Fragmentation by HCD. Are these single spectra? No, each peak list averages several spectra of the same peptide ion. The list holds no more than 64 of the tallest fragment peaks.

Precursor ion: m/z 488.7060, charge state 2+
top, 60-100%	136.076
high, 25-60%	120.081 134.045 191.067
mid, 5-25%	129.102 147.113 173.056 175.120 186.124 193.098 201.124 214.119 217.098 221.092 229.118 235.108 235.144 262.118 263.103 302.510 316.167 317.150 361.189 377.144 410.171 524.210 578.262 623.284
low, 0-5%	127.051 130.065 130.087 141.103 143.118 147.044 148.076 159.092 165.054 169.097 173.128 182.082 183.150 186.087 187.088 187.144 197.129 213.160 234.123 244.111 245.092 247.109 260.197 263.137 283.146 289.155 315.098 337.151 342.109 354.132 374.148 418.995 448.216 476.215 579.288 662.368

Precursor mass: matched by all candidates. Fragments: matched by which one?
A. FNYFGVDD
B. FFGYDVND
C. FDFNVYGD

C fits best. b and y ions matched in the spectrum: 2 for A, 1 for B and 7 for C.

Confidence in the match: 99%
Ions assigned: 120.081 imm F, 134.045 y1, 136.076 imm Y, 173.056 y2-18, 186.124 internal NV-28, 191.067 y2, 193.098 internal YG-28, 214.119 internal NV, 221.092 internal YG, 234.123 internal FN-28, 235.108 a2, 235.144 internal VY-28, 245.092 b2-18, 262.118 internal FN, 263.103 b2, 263.137 internal VY, 354.132 y3, 361.189 internal FNV, 377.144 internal DFN, 410.171 b3, 476.215 internal DFNV, 524.210 b4, 623.284 b5